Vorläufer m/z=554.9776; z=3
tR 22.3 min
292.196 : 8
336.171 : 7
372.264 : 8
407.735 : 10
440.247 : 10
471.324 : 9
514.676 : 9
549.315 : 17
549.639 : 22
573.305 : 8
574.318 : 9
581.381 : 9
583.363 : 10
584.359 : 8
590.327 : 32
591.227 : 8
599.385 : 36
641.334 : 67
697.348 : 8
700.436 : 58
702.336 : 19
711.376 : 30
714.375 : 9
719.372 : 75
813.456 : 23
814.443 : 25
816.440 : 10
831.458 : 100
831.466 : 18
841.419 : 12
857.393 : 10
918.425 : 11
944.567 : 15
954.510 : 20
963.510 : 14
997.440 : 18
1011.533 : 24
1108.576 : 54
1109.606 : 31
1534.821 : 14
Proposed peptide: KLGQYEIMTQVKPK [99%]
PTMs: none
Monoisotopic mass: 1661.9175 Da
Mass error: -3.9 ppm
Explained intensity: 45%
Bonds covered: 9 of 13
Neutral mass: 1661.911 Da
Explained peaks: 372.264 y3; 471.324 y4; 599.385 y5; 700.436 y6; 831.466 y7; 944.567 y8; 711.376 y12^2+; 1534.821 y13; 590.327 b5; 719.372 b6; 963.510 b8; 813.456 y7-H2O; 407.735 y7-NH3^2+; 573.305 b5-NH3; 702.336 b6-NH3; 814.443 b7-H2O

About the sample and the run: Experimental condition: organism: Oncorhynchus mykiss. Enzyme used for proteolysis: trypsin. Instrument | timsTOF Pro.